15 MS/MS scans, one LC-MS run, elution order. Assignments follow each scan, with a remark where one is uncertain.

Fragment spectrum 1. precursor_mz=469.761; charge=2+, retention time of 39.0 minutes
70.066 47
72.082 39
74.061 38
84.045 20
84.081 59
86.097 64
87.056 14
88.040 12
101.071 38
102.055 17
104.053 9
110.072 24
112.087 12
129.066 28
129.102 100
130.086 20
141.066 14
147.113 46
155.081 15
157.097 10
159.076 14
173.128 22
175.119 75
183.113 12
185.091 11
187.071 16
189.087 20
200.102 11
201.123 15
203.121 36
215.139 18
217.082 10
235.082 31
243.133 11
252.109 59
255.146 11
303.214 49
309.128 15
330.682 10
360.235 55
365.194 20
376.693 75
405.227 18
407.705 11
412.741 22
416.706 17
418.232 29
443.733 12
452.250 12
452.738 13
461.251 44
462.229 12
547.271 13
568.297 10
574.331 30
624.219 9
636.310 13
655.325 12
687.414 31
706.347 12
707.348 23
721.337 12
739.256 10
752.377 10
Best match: NHIVD(+57.02)KR
Confidence: 50%
Alternative assignments: none found
Ion assignments: 175.119 = y1; 86.097 = L/I immonium; 252.109 = b2; 84.081 = K-NH3 immonium; 303.214 = y2; 461.251 = p-NH3++; 72.082 = V immonium; 687.414 = y5; 235.082 = b2-NH3; 574.331 = y4; 110.072 = H immonium; 412.741 = y6++; 365.194 = b3; 87.056 = a1; 636.310 = b5; 112.087 = R-NH3 immonium

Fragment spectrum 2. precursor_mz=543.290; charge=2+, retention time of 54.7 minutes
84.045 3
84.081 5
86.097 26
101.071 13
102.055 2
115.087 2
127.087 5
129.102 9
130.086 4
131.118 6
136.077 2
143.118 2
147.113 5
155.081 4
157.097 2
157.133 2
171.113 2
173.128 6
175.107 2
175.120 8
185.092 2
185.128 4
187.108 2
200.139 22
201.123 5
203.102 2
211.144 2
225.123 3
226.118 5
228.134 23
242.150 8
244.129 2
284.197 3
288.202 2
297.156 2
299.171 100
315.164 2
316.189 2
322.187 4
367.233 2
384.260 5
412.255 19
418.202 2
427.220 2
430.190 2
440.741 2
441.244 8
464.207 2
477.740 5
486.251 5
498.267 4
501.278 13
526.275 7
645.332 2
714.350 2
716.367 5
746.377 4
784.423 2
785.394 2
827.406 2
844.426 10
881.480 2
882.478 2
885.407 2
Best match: LQQANLQN(+0.98)R
Confidence: 45%
Alternative assignments: LQQANLQ(+0.98)NR (20%)
Ion assignments under the best match: 86.097 = L/I immonium; 101.071 = Q immonium; 844.426 = y7; 441.244 = b4; 242.150 = b2; 175.120 = y1; 716.367 = y6; 225.123 = b2-NH3; 84.045 = Q-NH3 immonium; 645.332 = y5; 827.406 = y7-NH3; 418.202 = y3

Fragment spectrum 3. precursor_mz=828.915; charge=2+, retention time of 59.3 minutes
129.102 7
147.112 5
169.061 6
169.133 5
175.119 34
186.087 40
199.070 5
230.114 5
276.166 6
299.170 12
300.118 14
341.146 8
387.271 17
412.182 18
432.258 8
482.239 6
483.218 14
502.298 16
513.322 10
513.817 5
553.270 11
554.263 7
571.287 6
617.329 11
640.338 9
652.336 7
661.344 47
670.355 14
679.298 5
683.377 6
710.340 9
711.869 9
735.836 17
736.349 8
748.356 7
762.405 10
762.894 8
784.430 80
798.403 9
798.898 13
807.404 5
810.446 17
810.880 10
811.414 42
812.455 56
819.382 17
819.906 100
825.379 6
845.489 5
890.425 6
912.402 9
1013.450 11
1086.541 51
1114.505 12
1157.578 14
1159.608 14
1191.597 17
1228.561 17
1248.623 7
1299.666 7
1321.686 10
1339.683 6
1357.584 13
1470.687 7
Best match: QTQAAAPVAASAEE(+57.02)QK
Confidence: 35%
Alternative assignments: QTQAAAPVAASAE(+57.02)EQK (35%)
Ion assignments under the best match: 819.906 = p-H2O++; 1086.541 = y10; 412.182 = b4-NH3; 819.382 = y7; 483.218 = b5-NH3; 1157.578 = y11; 553.270 = b6-H2O; 341.146 = b3-NH3; 129.102 = y1-H2O; 1299.666 = y13; 554.263 = b6-NH3; 748.356 = y6; 571.287 = b6; 890.425 = y8; 482.239 = b5-H2O; 230.114 = b2; 147.112 = y1

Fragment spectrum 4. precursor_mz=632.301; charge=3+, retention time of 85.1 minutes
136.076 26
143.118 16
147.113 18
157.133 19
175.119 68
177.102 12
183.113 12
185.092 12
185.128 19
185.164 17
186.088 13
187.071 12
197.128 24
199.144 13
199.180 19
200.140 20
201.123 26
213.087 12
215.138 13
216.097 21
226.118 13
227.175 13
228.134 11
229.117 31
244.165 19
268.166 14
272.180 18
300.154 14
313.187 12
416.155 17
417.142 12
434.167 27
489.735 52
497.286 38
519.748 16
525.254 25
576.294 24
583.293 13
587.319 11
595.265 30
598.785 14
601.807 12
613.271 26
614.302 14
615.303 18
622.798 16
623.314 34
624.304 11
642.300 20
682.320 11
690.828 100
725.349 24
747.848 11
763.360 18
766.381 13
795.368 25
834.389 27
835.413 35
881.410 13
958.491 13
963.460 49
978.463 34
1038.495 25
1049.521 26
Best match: LDATNPSGGEEQIH(+57.02)VDR
Confidence: 55%
Alternative assignments: LDATNPSGGEEQIHVD(+57.02)R (15%)
Ion assignments under the best match: 690.828 = y12++; 175.119 = y1; 229.117 = b2; 595.265 = b6-NH3; 201.123 = a2; 795.368 = b9-H2O; 642.300 = y11++; 598.785 = y10++; 300.154 = b3; 583.293 = y4; 747.848 = y13++; 682.320 = y12-NH3++

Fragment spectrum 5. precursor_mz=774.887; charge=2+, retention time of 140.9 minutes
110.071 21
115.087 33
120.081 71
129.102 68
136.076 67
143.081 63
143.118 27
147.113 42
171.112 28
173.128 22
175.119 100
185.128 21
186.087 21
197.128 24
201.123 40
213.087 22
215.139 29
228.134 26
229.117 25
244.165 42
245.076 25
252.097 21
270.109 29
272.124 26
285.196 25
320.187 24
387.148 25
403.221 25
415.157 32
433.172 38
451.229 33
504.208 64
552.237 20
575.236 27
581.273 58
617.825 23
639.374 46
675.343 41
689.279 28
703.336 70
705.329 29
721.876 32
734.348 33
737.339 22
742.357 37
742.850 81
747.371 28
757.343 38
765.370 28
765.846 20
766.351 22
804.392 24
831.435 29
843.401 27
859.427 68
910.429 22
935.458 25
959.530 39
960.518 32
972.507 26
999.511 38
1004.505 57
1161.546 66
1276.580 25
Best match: LDDTVSLVMNTDPK at M+1
Confidence: 85%
Alternative assignments: none found
Formula: C65H110N16O25S | Cleavages seen: 6 of 13
Ion assignments: 129.102 = y1-H2O; 1004.505 = y9; 147.113 = y1; 244.165 = y2; 201.123 = a2; 705.329 = y6; 765.370 = p-H2O++; 229.117 = b2; 804.392 = y7

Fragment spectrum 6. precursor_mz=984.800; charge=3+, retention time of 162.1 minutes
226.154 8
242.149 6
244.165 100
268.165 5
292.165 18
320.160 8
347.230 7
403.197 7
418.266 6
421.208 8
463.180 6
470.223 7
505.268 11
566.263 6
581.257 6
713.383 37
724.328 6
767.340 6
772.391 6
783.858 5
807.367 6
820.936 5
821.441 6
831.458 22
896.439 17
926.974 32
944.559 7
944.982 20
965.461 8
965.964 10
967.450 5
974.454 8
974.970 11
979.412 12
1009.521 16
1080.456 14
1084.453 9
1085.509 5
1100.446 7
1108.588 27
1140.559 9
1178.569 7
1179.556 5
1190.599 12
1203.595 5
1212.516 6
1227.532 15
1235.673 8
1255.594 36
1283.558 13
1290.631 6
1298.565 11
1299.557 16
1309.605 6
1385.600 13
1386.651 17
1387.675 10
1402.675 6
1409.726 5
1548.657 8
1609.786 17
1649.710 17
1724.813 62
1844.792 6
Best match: ALGGHFQGQLVYDP(+15.99)AVAQTSEWADM(+15.99)TK
Confidence: 25%
Alternative assignments: none found
Ion assignments: 1108.588 = b11; 896.439 = b9; 1009.521 = b10; 1283.558 = y11; 505.268 = b10++; 1084.453 = y9; 1212.516 = y10; 242.149 = b3; 1844.792 = y16; 581.257 = y5; 767.340 = y6; 783.858 = y14++

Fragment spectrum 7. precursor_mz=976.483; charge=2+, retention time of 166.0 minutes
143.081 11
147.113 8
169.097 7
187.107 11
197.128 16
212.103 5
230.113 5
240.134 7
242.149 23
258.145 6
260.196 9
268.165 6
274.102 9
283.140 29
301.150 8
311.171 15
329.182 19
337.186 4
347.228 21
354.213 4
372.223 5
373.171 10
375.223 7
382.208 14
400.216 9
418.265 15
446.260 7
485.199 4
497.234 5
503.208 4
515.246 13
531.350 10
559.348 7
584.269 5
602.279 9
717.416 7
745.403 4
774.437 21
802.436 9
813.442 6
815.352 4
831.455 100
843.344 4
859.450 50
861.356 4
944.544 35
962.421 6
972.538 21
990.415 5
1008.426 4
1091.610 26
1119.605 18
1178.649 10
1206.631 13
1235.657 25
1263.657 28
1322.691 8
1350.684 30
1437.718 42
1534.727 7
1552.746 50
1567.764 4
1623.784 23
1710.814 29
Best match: AAVSADSSGS(+27.99)FIGGGELASLK
Confidence: 70%
Alternative assignments: AAVSADSS(+27.99)GSFIGGGELASLK (20%)
Ion assignments under the best match: 831.455 = y9; 1552.746 = y16; 1437.718 = y15; 944.544 = y10; 1350.684 = y14; 1710.814 = y18; 1263.657 = y13; 1091.610 = y11; 1623.784 = y17; 242.149 = b3; 774.437 = y8; 347.228 = y3; 329.182 = b4; 418.265 = y4; 311.171 = b4-H2O; 382.208 = b5-H2O; 515.246 = b6; 1206.631 = y12; 143.081 = b2; 187.107 = internal VS; 373.171 = internal VSAD; 531.350 = y5; 274.102 = internal SAD; 400.216 = b5; 260.196 = y2; 602.279 = b7; 147.113 = y1; 240.134 = internal AVS-H2O; 169.097 = internal VS-H2O; 717.416 = y7; 258.145 = internal AVS; 813.442 = y9-H2O; 990.415 = b11-H2O; 584.269 = b7-H2O; 372.223 = a5; 497.234 = b6-H2O; 1008.426 = b11; 861.356 = b10; 843.344 = b10-H2O

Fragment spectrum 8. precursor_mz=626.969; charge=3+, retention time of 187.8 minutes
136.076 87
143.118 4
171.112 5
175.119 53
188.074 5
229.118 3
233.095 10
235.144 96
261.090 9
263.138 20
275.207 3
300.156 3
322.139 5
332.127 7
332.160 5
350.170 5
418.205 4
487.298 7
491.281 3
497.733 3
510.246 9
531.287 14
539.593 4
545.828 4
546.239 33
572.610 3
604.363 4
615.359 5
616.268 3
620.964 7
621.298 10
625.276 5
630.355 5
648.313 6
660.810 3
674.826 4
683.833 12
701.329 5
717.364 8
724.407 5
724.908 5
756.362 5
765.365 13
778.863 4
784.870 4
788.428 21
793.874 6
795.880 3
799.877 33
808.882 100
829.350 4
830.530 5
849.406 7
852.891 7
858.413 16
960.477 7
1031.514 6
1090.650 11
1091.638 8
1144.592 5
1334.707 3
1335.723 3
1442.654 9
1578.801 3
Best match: no peptide assigned

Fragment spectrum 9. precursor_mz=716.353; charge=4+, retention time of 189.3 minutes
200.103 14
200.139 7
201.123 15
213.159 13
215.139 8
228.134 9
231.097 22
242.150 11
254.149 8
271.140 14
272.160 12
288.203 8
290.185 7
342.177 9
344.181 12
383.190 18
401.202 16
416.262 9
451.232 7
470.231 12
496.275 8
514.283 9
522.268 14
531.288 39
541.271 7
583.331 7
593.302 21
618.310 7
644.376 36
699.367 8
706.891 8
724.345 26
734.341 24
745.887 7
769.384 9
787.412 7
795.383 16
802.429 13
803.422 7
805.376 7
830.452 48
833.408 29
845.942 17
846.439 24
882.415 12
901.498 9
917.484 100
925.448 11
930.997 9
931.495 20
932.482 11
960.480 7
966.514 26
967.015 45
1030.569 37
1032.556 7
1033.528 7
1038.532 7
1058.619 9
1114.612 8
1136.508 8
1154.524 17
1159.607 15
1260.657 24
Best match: AQAAQAQQQLQSAVGNIGTNSAMAAFER at M+1
Confidence: 90%
Alternative assignments: AQAAQAQQQLQSAVGN(+0.98)IGTNSAMAAFER (5%)
Formula: C118H193N39O42S | Cleavages seen: 14 of 27
Ion assignments under the best match: 724.345 = y6; 593.302 = y5; 1154.524 = y11; 795.383 = y7; 200.103 = b2; 522.268 = y4; 271.140 = b3; 272.160 = internal IGT; 470.231 = b5; 882.415 = y8; 925.448 = b9; 228.134 = internal AVG; 342.177 = b4; 254.149 = internal IGT-H2O; 1136.508 = y11-H2O; 1038.532 = b10; 451.232 = y3; 541.271 = b6

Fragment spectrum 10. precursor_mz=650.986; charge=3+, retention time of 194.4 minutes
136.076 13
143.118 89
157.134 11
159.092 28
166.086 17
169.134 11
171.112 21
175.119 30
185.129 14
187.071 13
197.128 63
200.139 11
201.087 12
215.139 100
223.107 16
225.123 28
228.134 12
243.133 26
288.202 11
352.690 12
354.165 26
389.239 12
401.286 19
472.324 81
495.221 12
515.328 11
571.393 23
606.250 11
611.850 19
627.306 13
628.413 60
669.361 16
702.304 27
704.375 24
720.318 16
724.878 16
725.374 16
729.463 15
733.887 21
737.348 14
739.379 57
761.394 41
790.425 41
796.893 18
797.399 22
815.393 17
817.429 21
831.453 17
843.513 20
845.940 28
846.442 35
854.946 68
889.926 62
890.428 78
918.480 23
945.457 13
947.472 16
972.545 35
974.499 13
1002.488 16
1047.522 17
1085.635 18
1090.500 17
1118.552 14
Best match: (+57.02)-ATLM(+15.99)ETIAETDEALIEK
Confidence: 25%
Alternative assignments: ATLM(+15.99)E(+57.02)TIAETDEALIEK (5%)
Ion assignments under the best match: 702.304 = b6-H2O; 918.480 = y8; 817.429 = y7; 815.393 = b7-H2O; 1047.522 = y9; 720.318 = b6; 1118.552 = y10; 389.239 = y3

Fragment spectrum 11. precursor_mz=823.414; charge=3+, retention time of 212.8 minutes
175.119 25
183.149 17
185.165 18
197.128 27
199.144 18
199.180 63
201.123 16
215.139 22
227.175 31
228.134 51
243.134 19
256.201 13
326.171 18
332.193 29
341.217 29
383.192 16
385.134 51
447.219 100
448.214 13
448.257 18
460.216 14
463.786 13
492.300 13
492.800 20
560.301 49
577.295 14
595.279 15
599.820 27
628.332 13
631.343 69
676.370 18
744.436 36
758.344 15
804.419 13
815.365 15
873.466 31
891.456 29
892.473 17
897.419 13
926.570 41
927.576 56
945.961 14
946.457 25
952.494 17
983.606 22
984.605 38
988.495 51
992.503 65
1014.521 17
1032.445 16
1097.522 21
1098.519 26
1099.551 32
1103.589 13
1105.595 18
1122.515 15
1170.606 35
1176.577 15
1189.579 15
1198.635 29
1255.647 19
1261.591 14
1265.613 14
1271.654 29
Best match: VIPQQGEFYGGWITSQVEGPFK at M+1
Confidence: 90%
Alternative assignments: none found
Formula: C116H167N27O33 | Cleavages seen: 8 of 21
Ion assignments: 992.503 = y9; 891.456 = y8; 676.370 = y6; 185.165 = a2; 448.257 = y4; 1105.595 = y10; 1176.577 = b11; 577.295 = y5; 804.419 = y7

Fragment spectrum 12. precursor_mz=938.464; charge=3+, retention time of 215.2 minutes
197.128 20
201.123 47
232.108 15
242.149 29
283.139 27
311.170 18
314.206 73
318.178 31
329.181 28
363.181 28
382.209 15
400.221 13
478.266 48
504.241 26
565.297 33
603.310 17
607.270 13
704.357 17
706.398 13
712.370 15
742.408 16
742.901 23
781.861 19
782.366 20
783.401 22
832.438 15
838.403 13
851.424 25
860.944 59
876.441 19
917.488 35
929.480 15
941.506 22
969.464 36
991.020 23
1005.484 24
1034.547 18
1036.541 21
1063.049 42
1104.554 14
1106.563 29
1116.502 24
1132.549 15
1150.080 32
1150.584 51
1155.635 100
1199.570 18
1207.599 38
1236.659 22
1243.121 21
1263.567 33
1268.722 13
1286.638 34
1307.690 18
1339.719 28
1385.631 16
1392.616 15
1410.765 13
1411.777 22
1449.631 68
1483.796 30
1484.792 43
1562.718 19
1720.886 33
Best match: AAVSADSSGSFIGGGELASLK(+57.02)SFIADGNK
Confidence: 90%
Alternative assignments: none found
Formula: C121H193N33O44 | Cleavages seen: 17 of 28
Ion assignments: 860.944 = y17++; 1150.584 = y23++ isotope; 1063.049 = y21++; 1207.599 = y24++; 917.488 = y18++; 1286.638 = y26++; 1720.886 = y17; 1150.080 = y23++; 318.178 = y3; 1106.563 = y22++; 242.149 = b3; 329.181 = b4; 504.241 = y5; 851.424 = y8; 991.020 = y19++; 1236.659 = y11; 1036.541 = y9; 1243.121 = y25++; 1034.547 = y20++; 311.170 = b4-H2O; 1307.690 = y12; 382.209 = b5-H2O; 832.438 = y16++; 400.221 = b5

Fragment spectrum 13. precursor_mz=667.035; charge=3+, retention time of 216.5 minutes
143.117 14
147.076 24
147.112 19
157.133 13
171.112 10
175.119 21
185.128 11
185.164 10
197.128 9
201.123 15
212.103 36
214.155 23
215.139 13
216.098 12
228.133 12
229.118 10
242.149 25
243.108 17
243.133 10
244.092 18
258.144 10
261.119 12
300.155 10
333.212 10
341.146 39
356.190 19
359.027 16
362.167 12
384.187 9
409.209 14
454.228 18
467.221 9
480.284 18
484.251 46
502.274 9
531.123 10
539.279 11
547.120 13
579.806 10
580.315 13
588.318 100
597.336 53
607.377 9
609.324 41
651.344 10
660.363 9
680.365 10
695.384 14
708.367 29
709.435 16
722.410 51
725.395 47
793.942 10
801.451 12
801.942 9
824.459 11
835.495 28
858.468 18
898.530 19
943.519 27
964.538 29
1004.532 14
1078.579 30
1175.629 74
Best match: (+57.02)-ALNQLAGVPNELIEFSVK
Confidence: 70%
Alternative assignments: none found
Ion assignments: 588.318 = y10++; 1175.629 = y10; 597.336 = b5; 722.410 = y6; 725.395 = b7; 484.251 = b4; 609.324 = y5; 341.146 = internal PNE; 212.103 = internal PN; 1078.579 = y9; 708.367 = b7-NH3; 964.538 = y8; 835.495 = y7; 242.149 = b2; 214.155 = a2; 147.112 = y1; 356.190 = b3; 480.284 = y4; 244.092 = internal NE; 454.228 = internal PNEL; 243.108 = internal NQ; 580.315 = b5-NH3; 215.139 = internal EL-CO; 157.133 = internal LA-CO; 228.133 = internal LN; 216.098 = internal NE-CO; 824.459 = b8; 185.128 = internal LA; 651.344 = b6-NH3; 333.212 = y3; 579.806 = y10-NH3++; 243.133 = internal EL; 467.221 = b4-NH3; 197.128 = internal VP

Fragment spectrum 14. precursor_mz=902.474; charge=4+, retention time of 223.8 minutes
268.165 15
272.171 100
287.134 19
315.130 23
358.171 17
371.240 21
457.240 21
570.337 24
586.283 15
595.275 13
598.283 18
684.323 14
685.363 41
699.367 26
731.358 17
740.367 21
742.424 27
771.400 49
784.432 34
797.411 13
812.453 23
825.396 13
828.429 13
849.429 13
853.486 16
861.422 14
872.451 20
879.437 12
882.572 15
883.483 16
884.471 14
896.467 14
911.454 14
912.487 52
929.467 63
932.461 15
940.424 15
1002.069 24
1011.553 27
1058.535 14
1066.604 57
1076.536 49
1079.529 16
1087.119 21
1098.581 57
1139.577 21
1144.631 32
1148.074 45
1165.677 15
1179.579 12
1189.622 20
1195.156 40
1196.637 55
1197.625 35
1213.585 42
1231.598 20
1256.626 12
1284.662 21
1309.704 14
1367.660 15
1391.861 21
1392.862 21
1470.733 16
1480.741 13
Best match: SAQAVELLAQQGIPATNVDGGIDAWSVQVDQAVPR at M+3
Confidence: 90%
Alternative assignments: none found
Formula: C156H251N45O53 | Cleavages seen: 20 of 34
Ion assignments: 272.171 = y2; 1098.581 = y10; 1196.637 = b12; 912.487 = y8; 1148.074 = y22++; 685.363 = y6; 784.432 = y7; 1011.553 = b10; 699.367 = b7; 570.337 = y5; 812.453 = b8; 315.130 = internal DQA; 1284.662 = y11; 371.240 = y3; 457.240 = b5; 287.134 = b3; 598.283 = internal PATNVD; 358.171 = b4; 1470.733 = y13; 883.483 = b9; 268.165 = internal GIP; 586.283 = b6; 1309.704 = b13; 849.429 = y16++

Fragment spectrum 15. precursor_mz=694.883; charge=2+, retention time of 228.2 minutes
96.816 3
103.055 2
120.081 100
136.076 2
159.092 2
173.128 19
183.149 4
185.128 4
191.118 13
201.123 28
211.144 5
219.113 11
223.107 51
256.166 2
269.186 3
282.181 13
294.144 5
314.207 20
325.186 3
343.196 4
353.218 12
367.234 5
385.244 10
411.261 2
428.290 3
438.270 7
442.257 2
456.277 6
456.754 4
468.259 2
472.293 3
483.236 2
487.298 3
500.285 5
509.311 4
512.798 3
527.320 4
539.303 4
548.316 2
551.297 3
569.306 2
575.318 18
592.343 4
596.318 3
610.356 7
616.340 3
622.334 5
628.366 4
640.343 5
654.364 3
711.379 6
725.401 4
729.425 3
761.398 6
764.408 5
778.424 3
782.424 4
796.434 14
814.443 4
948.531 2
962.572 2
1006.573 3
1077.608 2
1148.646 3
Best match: SLLAAATWPLAAFG
Confidence: 99%
Alternative assignments: none found
Formula: C67H101N15O17 | Cleavages seen: 9 of 13
Ion assignments: 120.081 = F immonium; 223.107 = y2; 201.123 = b2; 314.207 = b3; 173.128 = a2; 575.318 = y6; 796.434 = b8-H2O; 282.181 = internal PLA; 191.118 = internal AF-CO; 353.218 = internal PLAA; 219.113 = internal AF; 385.244 = b4; 610.356 = b7-H2O; 438.270 = b5-H2O; 761.398 = y7; 456.277 = b5; 211.144 = internal PL; 500.285 = internal PLAAF; 294.144 = y3; 367.234 = b4-H2O; 814.443 = b8; 185.128 = internal LA; 628.366 = b7; 527.320 = b6; 183.149 = internal PL-CO; 509.311 = b6-H2O; 1148.646 = b12-H2O; 1006.573 = b10-H2O; 256.166 = internal LAA; 1077.608 = b11-H2O; 468.259 = internal WPLA; 159.092 = W immonium

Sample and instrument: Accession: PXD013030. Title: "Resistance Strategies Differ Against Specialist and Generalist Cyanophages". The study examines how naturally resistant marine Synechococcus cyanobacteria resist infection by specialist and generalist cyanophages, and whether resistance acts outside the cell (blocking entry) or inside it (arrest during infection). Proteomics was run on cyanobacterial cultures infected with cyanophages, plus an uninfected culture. Peptides were produced with trypsin as the protease. Instrument = Q Exactive; fragmentation = HCD.